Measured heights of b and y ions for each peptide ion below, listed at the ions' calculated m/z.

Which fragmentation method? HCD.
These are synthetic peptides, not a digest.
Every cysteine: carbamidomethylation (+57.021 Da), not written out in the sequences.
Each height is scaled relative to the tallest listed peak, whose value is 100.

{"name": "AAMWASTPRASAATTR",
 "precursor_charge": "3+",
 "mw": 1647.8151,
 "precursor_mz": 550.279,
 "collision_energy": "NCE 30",
 "ions": [[688.357,100,"y13^2"],[595.318,96,"y12^2"],[559.799,35,"y11^2"],[753.878,32,"y14^2"],[143.081,7,"b2"],[465.759,7,"y9^2"],[274.122,5,"b3"],[516.283,5,"y10^2"],[789.396,5,"y15^2"],[606.321,4,"y6"],[175.119,3,"y1"],[460.201,3,"b4"]]}

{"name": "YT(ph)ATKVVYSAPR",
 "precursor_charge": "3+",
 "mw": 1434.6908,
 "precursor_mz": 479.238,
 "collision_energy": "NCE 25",
 "ions": [[593.304,100,"y5"],[430.241,72,"y4"],[546.314,39,"y10^2"],[692.373,31,"y6"],[791.441,17,"y7"],[343.209,15,"y3"],[510.795,13,"y9^2"],[297.156,12,"y5^2"],[272.172,11,"y2"],[460.272,11,"y8^2"],[744.333,9,"b6"],[345.085,8,"b2"],[422.204,7,"b7^2"],[843.401,7,"b7"],[372.670,4,"b6^2"],[636.821,4,"y11^2"],[645.264,4,"b5"],[175.119,3,"y1"],[346.690,3,"y6^2"],[517.169,3,"b4"],[215.624,2,"y4^2"],[503.736,2,"b8^2"],[919.536,2,"y8"]]}

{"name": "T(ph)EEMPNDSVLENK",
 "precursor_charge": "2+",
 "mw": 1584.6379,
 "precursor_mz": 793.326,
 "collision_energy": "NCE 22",
 "ions": [[1015.505,100,"y9"],[1146.546,47,"y10"],[440.106,30,"b3"],[573.777,18,"y10^2"],[261.156,13,"y2"],[390.198,11,"y3"],[503.282,11,"y4"],[571.147,10,"b4"],[1275.589,8,"y11"],[311.064,6,"b2"],[689.383,5,"y6"],[508.256,4,"y9^2"],[638.298,4,"y11^2"],[804.410,4,"y7"],[1404.631,4,"y12"],[147.113,3,"y1"]]}

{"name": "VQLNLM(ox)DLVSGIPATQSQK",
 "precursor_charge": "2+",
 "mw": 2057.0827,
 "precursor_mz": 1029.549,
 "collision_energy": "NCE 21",
 "ions": [[759.400,100,"y7"],[1016.537,41,"y10"],[1299.698,39,"b12"],[1042.560,22,"b9"],[929.505,16,"y9"],[1115.605,14,"y11"],[915.985,10,"y17^2"],[943.492,10,"b8"],[1343.717,7,"y13"],[228.134,6,"b2"],[362.203,6,"y3"],[568.345,6,"b5"],[591.310,6,"y5"],[1186.614,6,"b11"],[341.218,5,"b3"],[455.261,4,"b4"],[490.262,4,"y4"],[715.381,4,"b6"],[830.408,4,"b7"],[872.484,4,"y8"],[1129.592,4,"b10"],[1228.690,4,"y12"],[1603.836,4,"y15"],[859.443,2,"y16^2"],[1717.879,2,"y16"],[275.171,1,"y2"],[1467.788,1,"b14"]]}

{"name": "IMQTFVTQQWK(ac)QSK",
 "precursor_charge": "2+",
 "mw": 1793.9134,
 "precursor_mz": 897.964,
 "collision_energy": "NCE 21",
 "ions": [[1075.553,100,"y8"],[1174.621,81,"y9"],[775.902,50,"y12^2"],[718.388,38,"y5"],[362.203,35,"y3"],[846.447,35,"y6"],[720.375,34,"b6"],[974.505,33,"y7"],[1321.690,31,"y10"],[1422.738,31,"y11"],[532.309,28,"y4"],[621.307,27,"b5"],[373.190,22,"b3"],[234.145,21,"y2"],[474.238,19,"b4"],[1433.725,18,"b11"],[1077.540,17,"b9"],[1263.619,13,"b10"],[841.422,12,"y13^2"],[949.481,12,"b8"],[821.423,11,"b7"],[1561.783,10,"b12"],[245.132,9,"b2"],[1550.796,7,"y12"],[147.113,6,"y1"],[711.872,4,"y11^2"],[1648.815,4,"b13"],[661.349,2,"y10^2"],[824.911,1,"b13^2"]]}

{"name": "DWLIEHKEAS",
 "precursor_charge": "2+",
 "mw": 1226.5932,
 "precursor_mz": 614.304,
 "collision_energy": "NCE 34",
 "ions": [[302.114,100,"b2"],[415.198,23,"b3"],[571.283,18,"y5"],[813.410,17,"y7"],[434.225,15,"y4"],[700.326,15,"y6"],[926.494,11,"y8"],[463.751,9,"y8^2"],[556.790,6,"y9^2"],[106.050,5,"y1"],[177.087,4,"y2"],[407.209,4,"y7^2"],[561.783,4,"b9^2"],[526.264,3,"b8^2"],[286.145,2,"y5^2"],[528.282,2,"b4"],[922.478,1,"b7"]]}

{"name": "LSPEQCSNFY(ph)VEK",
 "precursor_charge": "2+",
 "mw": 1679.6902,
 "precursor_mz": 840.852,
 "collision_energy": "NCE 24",
 "ions": [[740.794,100,"y11^2"],[784.310,10,"y12^2"],[1126.427,4,"y8"],[966.397,3,"y7"],[147.113,2,"y1"],[201.123,2,"b2"],[276.155,2,"y2"],[375.224,2,"y3"],[618.253,2,"y4"],[627.747,2,"y9^2"],[879.365,2,"y6"],[1480.581,2,"y11"]]}

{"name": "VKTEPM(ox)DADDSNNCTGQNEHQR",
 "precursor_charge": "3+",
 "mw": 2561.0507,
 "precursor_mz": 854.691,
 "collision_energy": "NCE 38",
 "ions": [[868.402,100,"y7"],[969.450,72,"y8"],[440.236,69,"y3"],[303.178,47,"y2"],[683.322,47,"y5"],[175.119,38,"y1"],[1129.480,36,"y9"],[228.171,31,"b2"],[569.279,23,"y4"],[1243.523,21,"y10"],[811.381,20,"y6"],[329.218,12,"b3"],[1444.598,11,"y12"],[1003.440,9,"b9"],[1357.566,9,"y11"],[458.261,8,"b4"],[434.705,4,"y7^2"],[565.244,4,"y9^2"],[817.376,4,"b7"],[1559.625,4,"y13"],[797.311,3,"b14^2"],[1118.467,3,"b10"],[1319.542,3,"b12"],[1674.652,3,"y14"],[406.194,2,"y6^2"],[485.228,2,"y8^2"]]}

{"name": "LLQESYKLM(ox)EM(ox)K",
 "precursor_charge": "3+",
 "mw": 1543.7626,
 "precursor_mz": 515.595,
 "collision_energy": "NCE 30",
 "ions": [[659.805,100,"y10^2"],[716.347,71,"y11^2"],[227.175,52,"b2"],[595.775,52,"y9^2"],[531.254,46,"y8^2"],[294.148,24,"y2"],[683.310,21,"y5"],[1061.501,17,"y8"],[811.405,16,"y6"],[487.738,14,"y7^2"],[147.113,11,"y1"],[570.226,11,"y4"],[974.469,10,"y7"],[1190.543,10,"y9"],[406.206,8,"y6^2"],[423.191,6,"y3"],[212.099,3,"y3^2"],[355.234,3,"b3"]]}